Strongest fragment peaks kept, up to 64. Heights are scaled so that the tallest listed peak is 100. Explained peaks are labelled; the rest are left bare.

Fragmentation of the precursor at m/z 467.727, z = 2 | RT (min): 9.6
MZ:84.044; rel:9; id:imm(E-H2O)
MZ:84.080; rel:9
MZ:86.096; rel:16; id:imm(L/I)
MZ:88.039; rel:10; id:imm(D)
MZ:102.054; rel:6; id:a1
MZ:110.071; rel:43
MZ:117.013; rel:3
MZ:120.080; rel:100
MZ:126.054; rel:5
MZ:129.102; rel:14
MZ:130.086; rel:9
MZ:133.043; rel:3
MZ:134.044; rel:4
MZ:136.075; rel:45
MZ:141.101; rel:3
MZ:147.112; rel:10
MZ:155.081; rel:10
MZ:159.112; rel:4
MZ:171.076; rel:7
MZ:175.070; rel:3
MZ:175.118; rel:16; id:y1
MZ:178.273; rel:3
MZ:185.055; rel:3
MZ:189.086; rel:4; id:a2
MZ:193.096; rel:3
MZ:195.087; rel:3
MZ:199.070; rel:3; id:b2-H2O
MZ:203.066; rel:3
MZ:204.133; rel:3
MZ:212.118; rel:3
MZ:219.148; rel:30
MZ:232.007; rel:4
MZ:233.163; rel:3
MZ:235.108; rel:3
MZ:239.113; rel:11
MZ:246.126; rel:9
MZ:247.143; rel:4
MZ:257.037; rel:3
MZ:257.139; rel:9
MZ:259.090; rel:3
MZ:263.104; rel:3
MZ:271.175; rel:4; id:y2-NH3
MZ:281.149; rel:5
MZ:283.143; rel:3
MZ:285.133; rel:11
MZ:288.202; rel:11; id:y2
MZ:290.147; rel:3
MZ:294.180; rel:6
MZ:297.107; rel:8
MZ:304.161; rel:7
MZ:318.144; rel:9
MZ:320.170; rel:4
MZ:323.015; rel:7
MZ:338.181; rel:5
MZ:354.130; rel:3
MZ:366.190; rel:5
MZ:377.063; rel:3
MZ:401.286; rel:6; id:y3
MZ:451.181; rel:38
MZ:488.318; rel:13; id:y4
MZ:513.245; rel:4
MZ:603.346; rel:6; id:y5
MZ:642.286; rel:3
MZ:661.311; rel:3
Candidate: ESDDSILR (0.85)
Mods: none; Cleavages seen: 5 of 7; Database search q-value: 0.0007; Protein: Small ribosomal subunit protein eS21 (RPS21, P63220); Organism: Homo sapiens; Order taken from the database: E1-D3

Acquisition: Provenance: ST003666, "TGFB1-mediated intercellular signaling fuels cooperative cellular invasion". Taxon: Homo sapiens. Sample details: material: conditioned medium; strain: leader subpopulation. The proteins were cleaved with trypsin. Mass spectrometer Thermo Orbitrap Fusion Lumos Tribrid, fragmentation HCD.